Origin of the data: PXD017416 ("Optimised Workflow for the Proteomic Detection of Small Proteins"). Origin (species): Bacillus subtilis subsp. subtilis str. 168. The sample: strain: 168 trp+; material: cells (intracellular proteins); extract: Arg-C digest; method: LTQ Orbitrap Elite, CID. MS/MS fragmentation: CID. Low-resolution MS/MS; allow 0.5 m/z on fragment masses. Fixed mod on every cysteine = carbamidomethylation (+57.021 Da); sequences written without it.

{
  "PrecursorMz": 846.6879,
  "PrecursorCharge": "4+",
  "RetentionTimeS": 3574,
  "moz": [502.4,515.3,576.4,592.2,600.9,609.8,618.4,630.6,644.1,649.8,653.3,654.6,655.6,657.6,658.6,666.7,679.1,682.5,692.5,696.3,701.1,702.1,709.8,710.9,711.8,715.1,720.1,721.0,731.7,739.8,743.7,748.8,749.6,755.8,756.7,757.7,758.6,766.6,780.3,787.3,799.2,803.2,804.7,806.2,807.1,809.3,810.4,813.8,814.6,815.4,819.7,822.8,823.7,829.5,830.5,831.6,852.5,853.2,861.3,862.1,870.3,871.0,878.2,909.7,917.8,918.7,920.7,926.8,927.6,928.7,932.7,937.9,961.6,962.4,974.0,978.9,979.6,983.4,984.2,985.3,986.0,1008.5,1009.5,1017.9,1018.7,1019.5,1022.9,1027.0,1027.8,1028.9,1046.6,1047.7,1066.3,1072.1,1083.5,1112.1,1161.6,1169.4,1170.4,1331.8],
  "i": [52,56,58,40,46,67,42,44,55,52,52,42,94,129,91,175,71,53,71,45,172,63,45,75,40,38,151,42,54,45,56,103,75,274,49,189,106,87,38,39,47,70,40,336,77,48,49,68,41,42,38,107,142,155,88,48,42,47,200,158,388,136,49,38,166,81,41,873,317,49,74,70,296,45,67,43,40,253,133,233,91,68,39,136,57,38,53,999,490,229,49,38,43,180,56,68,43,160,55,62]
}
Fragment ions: 755.8 is y14++, 870.3 is y16++ +QT, 926.8 is y17++ +I, 983.4 is y18++ +L, 1027.0 is y19++ +S, 961.6 is y27+++, 985.3 is y28+++ +A, 1072.1 is y30+++ +EM, 1046.6 is b10, 1161.6 is b11 +D, 1331.8 is b13 +GI, 766.6 is b15++ +SL, 822.8 is b16++ or y23+++, 1047.7 is b10 isotope
Sequence: GLEMASKNSQDGISLIQTAEGALTETHAILQ[+0.9840]R
Reliability: low
Other candidates: GLEMASKNSQDGISLIQ[+0.9840]TAEGALTETHAILQR (very low); GLEMASKNSQDGISLIQTAEGALTETHAILQR picked at isotope +1 (very low)
Source protein: Flagellin (hag, P02968)
Protein positions: 58-89
Neutral mass: 3382.722 Da